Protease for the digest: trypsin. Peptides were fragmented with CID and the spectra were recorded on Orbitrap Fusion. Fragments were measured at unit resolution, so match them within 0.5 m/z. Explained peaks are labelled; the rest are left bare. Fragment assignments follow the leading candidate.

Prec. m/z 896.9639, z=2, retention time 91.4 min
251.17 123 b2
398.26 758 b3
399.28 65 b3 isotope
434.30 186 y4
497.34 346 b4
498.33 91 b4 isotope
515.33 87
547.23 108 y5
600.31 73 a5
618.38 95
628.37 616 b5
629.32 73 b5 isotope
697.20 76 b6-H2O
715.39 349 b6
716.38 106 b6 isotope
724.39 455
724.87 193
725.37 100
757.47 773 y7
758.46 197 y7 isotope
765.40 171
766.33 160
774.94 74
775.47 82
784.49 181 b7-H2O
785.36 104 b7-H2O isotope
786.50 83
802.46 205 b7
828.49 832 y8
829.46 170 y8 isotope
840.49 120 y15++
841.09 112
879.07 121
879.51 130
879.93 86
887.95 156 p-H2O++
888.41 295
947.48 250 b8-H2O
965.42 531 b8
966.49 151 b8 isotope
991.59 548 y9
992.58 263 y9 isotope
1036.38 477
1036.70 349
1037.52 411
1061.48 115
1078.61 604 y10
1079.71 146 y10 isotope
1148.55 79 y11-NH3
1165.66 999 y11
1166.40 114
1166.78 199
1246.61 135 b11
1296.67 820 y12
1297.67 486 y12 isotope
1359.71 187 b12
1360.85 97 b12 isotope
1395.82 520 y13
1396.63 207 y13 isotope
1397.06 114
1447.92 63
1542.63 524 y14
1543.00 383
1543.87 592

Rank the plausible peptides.
IHFVMSSYAPIISAEK
Posterior probability: 0.99